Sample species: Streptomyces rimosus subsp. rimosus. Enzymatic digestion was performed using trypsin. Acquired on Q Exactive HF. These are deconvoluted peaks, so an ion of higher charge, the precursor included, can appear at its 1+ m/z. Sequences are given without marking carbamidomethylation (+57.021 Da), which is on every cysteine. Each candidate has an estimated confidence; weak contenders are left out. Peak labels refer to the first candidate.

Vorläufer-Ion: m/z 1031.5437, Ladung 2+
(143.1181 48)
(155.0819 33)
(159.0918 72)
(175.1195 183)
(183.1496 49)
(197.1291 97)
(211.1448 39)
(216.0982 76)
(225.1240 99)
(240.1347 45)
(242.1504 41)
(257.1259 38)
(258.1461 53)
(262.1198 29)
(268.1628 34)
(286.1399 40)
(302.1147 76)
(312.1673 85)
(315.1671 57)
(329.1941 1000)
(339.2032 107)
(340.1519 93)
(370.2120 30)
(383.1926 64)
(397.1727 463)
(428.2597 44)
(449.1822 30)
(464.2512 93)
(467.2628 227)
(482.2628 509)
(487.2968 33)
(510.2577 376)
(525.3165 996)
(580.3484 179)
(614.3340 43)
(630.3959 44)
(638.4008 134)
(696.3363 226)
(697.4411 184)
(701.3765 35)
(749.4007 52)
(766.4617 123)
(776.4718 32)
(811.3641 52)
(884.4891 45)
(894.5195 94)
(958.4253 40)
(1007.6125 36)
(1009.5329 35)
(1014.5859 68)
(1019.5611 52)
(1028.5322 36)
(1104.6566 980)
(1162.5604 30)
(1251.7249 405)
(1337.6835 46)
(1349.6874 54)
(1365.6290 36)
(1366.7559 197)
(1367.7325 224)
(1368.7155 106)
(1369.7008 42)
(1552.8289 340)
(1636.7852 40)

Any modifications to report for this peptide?
The answer is yes: cyclisation to pyroglutamate on the N-terminus.

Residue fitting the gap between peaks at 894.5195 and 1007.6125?
gap=113.0930; residue=leucine or isoleucine (L/I); residue mass=113.0841

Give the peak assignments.
175.1195,y1
329.1941,y3
428.2597,y4
525.3165,y5
638.4008,y6
766.4617,y7
894.5195,y8
1007.6125,y9
1104.6566,y10
1251.7249,y11
1366.7559,y12
1552.8289,y13
225.1240,b2
340.1519,b3
397.1727,b4
510.2577,b5
696.3363,b6
811.3641,b7
958.4253,b8
312.1673,y3-17
197.1291,a2
482.2628,a5
155.0819,int PG
183.1496,int PL-28
211.1448,int PL
242.1504,int LQ
257.1259,int QQ
286.1399,int IDG
302.1147,int WD
339.2032,int PLQ
370.2120,int LQQ
449.1822,int WDF
467.2628,int PLQQ
580.3484,int PLQQI
159.0918,immonium W

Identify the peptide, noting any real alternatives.
[Gln->pyro-Glu]-QIDGIWDFPLQQIPVPGR
Assignment confidence: high, 99%

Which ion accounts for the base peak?
The ion observed at m/z 329.1941 is y3. It represents the last 3 residues (PGR), charge 1+.